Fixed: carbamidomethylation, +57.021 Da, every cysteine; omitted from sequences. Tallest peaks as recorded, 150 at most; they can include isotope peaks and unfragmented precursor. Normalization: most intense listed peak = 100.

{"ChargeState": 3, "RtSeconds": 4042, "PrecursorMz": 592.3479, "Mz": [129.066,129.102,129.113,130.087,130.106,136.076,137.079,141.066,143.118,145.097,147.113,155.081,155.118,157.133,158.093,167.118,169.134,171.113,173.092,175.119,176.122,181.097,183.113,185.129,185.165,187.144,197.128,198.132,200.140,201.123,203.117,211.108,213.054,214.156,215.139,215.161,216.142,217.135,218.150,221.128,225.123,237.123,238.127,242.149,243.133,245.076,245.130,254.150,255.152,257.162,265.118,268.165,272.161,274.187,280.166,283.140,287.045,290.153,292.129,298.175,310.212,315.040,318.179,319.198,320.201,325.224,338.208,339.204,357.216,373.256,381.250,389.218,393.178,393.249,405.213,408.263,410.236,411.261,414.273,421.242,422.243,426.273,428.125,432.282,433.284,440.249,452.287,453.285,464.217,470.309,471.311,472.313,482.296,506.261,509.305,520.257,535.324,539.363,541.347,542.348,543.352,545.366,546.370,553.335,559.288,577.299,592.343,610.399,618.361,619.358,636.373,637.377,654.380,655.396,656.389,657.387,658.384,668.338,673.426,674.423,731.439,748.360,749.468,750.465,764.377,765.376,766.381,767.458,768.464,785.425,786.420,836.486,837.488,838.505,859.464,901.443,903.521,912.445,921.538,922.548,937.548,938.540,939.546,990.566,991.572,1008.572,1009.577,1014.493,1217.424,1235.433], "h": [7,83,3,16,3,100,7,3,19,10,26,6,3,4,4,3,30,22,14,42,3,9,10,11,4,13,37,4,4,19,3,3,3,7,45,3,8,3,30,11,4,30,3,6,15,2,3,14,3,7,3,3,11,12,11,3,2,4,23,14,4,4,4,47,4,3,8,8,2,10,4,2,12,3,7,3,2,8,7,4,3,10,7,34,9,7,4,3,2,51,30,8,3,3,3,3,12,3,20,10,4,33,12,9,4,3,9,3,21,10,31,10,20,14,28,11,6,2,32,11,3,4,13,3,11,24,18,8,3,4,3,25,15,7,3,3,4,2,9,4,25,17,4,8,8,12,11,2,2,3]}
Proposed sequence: EVKPVTIATYQILTAK
ID confidence: 99%
Calculated monoisotopic mass: 1774.0240 Da; Mass error: -1.2 ppm; Intensity explained: 44%; Backbone bonds with an ion: 12 of 15; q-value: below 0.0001; Measured neutral mass: 1774.022 Da
Fragment annotation:
- 129.102: y1-18
- 130.087: y1-17
- 130.106: y1-18 M+1
- 136.076: immonium Y
- 137.079: immonium Y M+1
- 147.113: y1
- 200.140: y2-18
- 201.123: a2
- 211.108: b2-18
- 218.150: y2
- 268.165: b5-18(2+)
- 280.166: internal-PVT-18
- 298.175: internal-PVT
- 319.198: y3
- 320.201: y3 M+1
- 325.224: internal-VKP
- 339.204: b3-18
- 357.216: b3
- 393.178: internal-TYQ
- 405.213: internal-YQI
- 410.236: y7-17(2+)
- 411.261: internal-PVTI
- 414.273: y4-18
- 426.273: internal-KPVT
- 432.282: y4
- 433.284: y4 M+1
- 464.217: internal-ATYQ
- 482.296: internal-PVTIA
- 506.261: internal-TYQI
- 535.324: b5-18
- 545.366: y5
- 546.370: y5 M+1
- 553.335: b5
- 636.373: b6-18
- 637.377: b6-18 M+1
- 654.380: b6
- 673.426: y6
- 767.458: b7
- 768.464: b7 M+1
- 836.486: y7
- 837.488: y7 M+1
- 838.505: b8
- 921.538: b9-18
- 922.548: b9-18 M+1
- 990.566: y9-18
- 991.572: y9-18 M+1
- 1008.572: y9
- 1009.577: y9 M+1
Probably co-isolated: VATFPFMANGK, 2+, precursor 591.80. Ions: b2 171.113, b3 272.161, y3 318.179, y5 520.257, y7 764.377

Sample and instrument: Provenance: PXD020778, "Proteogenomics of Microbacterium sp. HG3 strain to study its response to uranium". The sample comes from Microbacterium sp. Experimental condition: strain: HG3. Proteolytic enzyme: trypsin. Tandem mass spectra were obtained on Q Exactive HF.